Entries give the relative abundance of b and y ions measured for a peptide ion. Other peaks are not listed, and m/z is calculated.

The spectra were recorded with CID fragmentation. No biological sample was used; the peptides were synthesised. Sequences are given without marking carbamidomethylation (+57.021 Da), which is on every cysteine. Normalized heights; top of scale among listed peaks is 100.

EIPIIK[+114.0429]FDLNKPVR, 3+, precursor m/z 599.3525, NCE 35
243.1339(7%) "b2"; 363.7347(7%) "y6^2+"; 494.7823(27%) "y8^2+"; 615.8513(60%) "y9^2+"; 672.3933(27%) "y10^2+"; 777.4617(100%) "y12^2+"

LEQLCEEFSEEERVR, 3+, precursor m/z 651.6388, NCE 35
215.6479(5%) "y3^2+"; 243.1339(7%) "b2"; 371.1925(6%) "b3"; 452.7278(3%) "y7^2+"; 484.2766(4%) "b4"; 526.2620(3%) "y8^2+"; 559.3311(3%) "y4"; 590.7833(6%) "y9^2+"; 655.3046(2%) "y10^2+"; 735.3199(41%) "y11^2+"
791.8619(46%) "y12^2+"; 855.8912(100%) "y13^2+"; 902.3924(1%) "b7"; 920.4125(13%) "y14^2+"

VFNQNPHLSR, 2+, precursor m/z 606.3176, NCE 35
175.1190(3%) "y1"; 247.1441(12%) "b2"; 262.1510(37%) "y2"; 361.1870(11%) "b3"; 362.1985(3%) "y6^2+"; 375.2350(33%) "y3"; 426.2278(3%) "y7^2+"; 483.2492(100%) "y8^2+"; 489.2456(18%) "b4"; 512.2939(15%) "y4"
519.2618(2%) "b9^2+"; 556.7834(63%) "y9^2+"; 609.3467(8%) "y5"; 700.3413(3%) "b6"; 723.3896(68%) "y6"; 837.4002(24%) "b7"; 851.4482(33%) "y7"; 950.4843(42%) "b8"; 965.4911(47%) "y8"; 1037.5164(10%) "b9"
1112.5596(1%) "y9"

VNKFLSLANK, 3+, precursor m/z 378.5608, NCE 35
147.1128(2%) "y1"; 214.1186(8%) "b2"; 223.1421(10%) "y4^2+"; 261.1557(5%) "y2"; 266.6581(19%) "y5^2+"; 301.6867(10%) "b5^2+"; 323.2001(6%) "y6^2+"; 332.1928(51%) "y3"; 342.2136(2%) "b3"; 345.2027(8%) "b6^2+"
396.7343(3%) "y7^2+"; 401.7447(6%) "b7^2+"; 445.2769(30%) "y4"; 460.7818(36%) "y8^2+"; 489.2820(4%) "b4"; 494.2847(1%) "b9^2+"; 517.8033(100%) "y9^2+"; 532.3090(52%) "y5"; 602.3661(10%) "b5"; 645.3930(2%) "y6"
689.3981(6%) "b6"; 792.4614(4%) "y7"

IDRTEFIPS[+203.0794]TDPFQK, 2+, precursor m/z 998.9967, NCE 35
422.2398(2%) "y3"; 519.2925(88%) "y4"; 615.3097(5%) "b5"; 631.8168(1%) "b9^2+"; 634.3195(2%) "y5"; 735.3672(1%) "y6"; 762.3781(6%) "b6"; 875.4622(63%) "b7"; 884.9412(11%) "y13^2+"; 972.5149(1%) "b8"
1122.5314(26%) "y8"; 1235.6154(2%) "y9"; 1363.6740(2%) "b10"; 1382.6838(3%) "y10"; 1478.7009(100%) "b11"; 1722.8221(3%) "b13"; 1850.8807(1%) "b14"

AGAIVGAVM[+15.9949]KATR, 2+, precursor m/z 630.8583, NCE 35
200.1030(6%) "b3"; 276.1666(4%) "y2"; 313.1870(16%) "b4"; 347.2037(8%) "y3"; 396.7234(1%) "y7^2+"; 412.2554(9%) "b5"; 425.2342(9%) "y8^2+"; 469.2769(3%) "b6"; 475.2987(37%) "y4"; 531.3104(17%) "y10^2+"
540.3140(6%) "b7"; 566.8290(6%) "y11^2+"; 595.3397(5%) "y12^2+"; 622.3341(10%) "y5"; 639.3824(3%) "b8"; 721.4025(18%) "y6"; 786.4178(11%) "b9"; 792.4396(15%) "y7"; 849.4611(100%) "y8"; 914.5128(3%) "b10"
948.5295(46%) "y9"; 985.5499(4%) "b11"; 1061.6135(2%) "y10"; 1086.5975(3%) "b12"